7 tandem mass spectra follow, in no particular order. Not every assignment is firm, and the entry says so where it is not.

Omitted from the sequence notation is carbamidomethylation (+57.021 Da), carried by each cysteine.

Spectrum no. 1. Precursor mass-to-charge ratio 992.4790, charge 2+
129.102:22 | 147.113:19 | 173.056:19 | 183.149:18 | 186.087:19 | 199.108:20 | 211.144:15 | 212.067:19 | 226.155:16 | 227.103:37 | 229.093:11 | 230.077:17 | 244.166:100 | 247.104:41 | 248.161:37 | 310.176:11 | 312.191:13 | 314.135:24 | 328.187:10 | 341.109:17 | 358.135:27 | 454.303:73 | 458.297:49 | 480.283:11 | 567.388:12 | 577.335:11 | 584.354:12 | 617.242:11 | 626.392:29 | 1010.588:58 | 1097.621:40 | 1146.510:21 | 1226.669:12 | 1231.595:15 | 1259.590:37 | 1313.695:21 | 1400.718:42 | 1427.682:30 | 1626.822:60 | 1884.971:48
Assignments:
129.10	y1-H2O
147.11	y1
173.06	b2
183.15	LP-CO internal
186.09	GQ internal
199.11	PT internal
211.14	LP internal
212.07	b3-H2O
226.16	y2-H2O
227.10	PE internal
230.08	b3
244.17	y2
312.19	TLP internal
314.14	PES internal
341.11	b4-NH3
358.14	b4
454.30	y4
567.39	y5
617.24	PESSES internal
1010.59	y10
1097.62	y11
1226.67	y12
1313.70	y13
1400.72	y14
1626.82	y16
Possible peptides:
1) N[Deamidated]GGQPESSESPTSGTLPLPK, fairly confident

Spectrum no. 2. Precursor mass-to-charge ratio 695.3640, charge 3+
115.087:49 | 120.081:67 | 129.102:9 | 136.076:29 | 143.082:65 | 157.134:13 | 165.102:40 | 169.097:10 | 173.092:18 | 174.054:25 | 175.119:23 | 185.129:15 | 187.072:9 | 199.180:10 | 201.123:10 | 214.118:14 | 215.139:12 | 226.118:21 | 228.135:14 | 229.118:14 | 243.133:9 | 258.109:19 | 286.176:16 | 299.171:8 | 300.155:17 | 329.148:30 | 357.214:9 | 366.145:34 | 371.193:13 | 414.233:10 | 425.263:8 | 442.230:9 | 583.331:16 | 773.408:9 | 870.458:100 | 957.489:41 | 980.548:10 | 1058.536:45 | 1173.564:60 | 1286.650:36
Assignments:
115.09	a2
143.08	b2
157.13	LA-CO internal
173.09	AT internal
175.12	y1
185.13	LA internal
187.07	AD internal
201.12	DL-CO internal
214.12	b3
229.12	DL internal
258.11	AAD internal
286.18	LAT internal
300.16	ADL internal
329.15	b4
357.21	LATA internal
371.19	AADL internal
414.23	a5
425.26	y3
442.23	b5
583.33	y5
773.41	y6
870.46	y7
957.49	y8
1058.54	y9
1173.56	y10
1286.65	y11
Possible peptides:
1) AAADLATALLDTSPW[Trp->Kynurenin]SAHLR, fairly confident

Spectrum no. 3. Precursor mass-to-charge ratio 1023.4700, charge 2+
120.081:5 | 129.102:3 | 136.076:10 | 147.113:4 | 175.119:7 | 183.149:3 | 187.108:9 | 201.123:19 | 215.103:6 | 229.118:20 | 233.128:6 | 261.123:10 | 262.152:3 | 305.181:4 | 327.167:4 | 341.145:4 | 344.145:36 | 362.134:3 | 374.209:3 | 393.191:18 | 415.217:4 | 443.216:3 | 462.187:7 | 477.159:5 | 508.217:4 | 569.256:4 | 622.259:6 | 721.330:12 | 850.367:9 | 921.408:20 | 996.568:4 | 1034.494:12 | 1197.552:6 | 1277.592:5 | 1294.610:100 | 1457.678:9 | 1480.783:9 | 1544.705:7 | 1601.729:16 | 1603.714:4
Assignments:
136.08	immonium Y
175.12	y1
187.11	DV-CO internal
201.12	a2
215.10	DV internal
229.12	b2
233.13	YP-CO internal
261.12	YP internal
262.15	y2
344.15	b3
374.21	PYL internal
393.19	y3
415.22	a4
443.22	b4
508.22	y4
569.26	b6-H2O
622.26	y5
721.33	y6
850.37	y7
921.41	y8
1034.49	y9
1197.55	y10
1277.59	y11-NH3
1294.61	y11
1457.68	y12
1544.71	y13
1601.73	y14
Possible peptides:
1) DLDVGSYPYLAEVNDMSR as its M+2 isotope, confident

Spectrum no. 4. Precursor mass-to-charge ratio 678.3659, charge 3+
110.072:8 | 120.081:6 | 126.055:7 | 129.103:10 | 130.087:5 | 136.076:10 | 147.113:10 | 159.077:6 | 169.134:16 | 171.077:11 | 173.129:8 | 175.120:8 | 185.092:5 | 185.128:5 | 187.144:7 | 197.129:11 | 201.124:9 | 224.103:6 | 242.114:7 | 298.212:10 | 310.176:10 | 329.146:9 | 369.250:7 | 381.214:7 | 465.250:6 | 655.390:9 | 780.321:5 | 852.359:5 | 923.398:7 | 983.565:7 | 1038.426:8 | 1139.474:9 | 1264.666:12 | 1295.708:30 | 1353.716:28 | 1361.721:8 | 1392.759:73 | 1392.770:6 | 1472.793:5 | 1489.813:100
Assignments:
129.10	y1-H2O
130.09	y1-NH3
147.11	y1
159.08	b2
169.13	PV-CO internal
185.09	SP internal
197.13	PV internal
242.11	b3-H2O
329.15	b4-H2O
381.21	SPVP internal
655.39	y6
983.57	y10
1295.71	y13
1392.76	y14
1472.79	y15-NH3
1489.81	y15
Possible peptides:
1) ASTSPVPPPSQGGTLPRPGTK as its M+1 isotope, fairly confident

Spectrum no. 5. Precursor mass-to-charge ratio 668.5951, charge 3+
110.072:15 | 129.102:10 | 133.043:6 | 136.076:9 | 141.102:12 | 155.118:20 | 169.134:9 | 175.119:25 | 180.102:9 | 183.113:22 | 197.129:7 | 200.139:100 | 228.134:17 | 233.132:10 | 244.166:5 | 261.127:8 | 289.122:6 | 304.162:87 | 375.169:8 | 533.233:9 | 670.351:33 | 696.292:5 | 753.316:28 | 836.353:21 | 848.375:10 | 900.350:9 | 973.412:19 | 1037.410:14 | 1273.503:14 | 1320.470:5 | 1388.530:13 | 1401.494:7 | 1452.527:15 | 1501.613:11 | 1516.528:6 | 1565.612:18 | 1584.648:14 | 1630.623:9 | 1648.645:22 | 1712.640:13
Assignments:
110.07	immonium H
133.04	immonium C(cam)
136.08	immonium Y
175.12	y1
200.14	a2
228.13	b2
304.16	y2
533.23	y4
696.29	y5
753.32	y6
836.35	y7-CH4SO
900.35	y7
973.41	y8-CH4SO
1037.41	y8
1712.64	y14-CH4SO
Possible peptides:
1) NIMLDCGM[Dioxidation]HM[Oxidation]GYNDER, doubtful
2) NIM[Oxidation]LDCGMHM[Dioxidation]GYNDER, doubtful
3) NIM[Oxidation]LDCGM[Dioxidation]HMGYNDER, doubtful
Too few site-determining ions to place the modification firmly.

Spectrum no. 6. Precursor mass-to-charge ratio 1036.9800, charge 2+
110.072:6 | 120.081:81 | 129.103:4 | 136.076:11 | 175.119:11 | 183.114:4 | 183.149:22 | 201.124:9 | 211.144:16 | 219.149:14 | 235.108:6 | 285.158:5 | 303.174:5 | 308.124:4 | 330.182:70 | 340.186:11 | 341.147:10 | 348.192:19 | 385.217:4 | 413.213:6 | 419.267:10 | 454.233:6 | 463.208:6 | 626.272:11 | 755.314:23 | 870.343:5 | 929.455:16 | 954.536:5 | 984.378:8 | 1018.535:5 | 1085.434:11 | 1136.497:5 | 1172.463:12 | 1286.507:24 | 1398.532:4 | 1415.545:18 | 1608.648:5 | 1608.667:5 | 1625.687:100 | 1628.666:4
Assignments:
120.08	immonium F
136.08	immonium Y
175.12	y1
183.11	b2-H2O
183.15	PL-CO internal
201.12	b2
211.14	PL internal
235.11	SF internal
303.17	y2
330.18	b3-H2O
340.19	PLE internal
348.19	b3
454.23	PLEN internal
463.21	y3
626.27	y4
755.31	y5
870.34	y6
984.38	y7
1085.43	y8
1172.46	y9
1286.51	y10
1398.53	y11-NH3
1415.55	y11
1608.67	y13-NH3
1625.69	y13
Possible peptides:
1) LSFVPLENSTNDEYCQR as its M+1 isotope, fairly confident

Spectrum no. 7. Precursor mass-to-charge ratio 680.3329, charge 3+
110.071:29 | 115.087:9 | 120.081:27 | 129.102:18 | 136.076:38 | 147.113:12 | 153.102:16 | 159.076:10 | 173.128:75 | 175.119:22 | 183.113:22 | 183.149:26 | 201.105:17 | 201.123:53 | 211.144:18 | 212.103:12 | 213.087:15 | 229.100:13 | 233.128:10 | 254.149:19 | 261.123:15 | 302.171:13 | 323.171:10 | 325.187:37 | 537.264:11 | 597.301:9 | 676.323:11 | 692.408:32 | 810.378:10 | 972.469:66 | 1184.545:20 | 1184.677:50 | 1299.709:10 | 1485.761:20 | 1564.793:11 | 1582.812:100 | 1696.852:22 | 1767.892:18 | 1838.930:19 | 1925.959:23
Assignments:
110.07	immonium H
120.08	immonium F
129.10	y1-H2O
147.11	y1
173.13	a2
183.11	b2-H2O
201.12	b2
302.17	b3
325.19	PIN internal
537.26	PINPD internal
676.32	y5
972.47	y8
1184.55	y10
Possible peptides:
1) SLTPMPINPDPAQFNMHK as its M+1 isotope, leaning

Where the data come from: The study covers Spodoptera frugiperda and Trichoplusia ni. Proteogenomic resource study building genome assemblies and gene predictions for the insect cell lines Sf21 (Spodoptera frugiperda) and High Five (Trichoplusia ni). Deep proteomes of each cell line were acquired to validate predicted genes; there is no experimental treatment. Proteins were proteolysed with trypsin. The software merged each recognised isotope cluster into one peak at charge 1.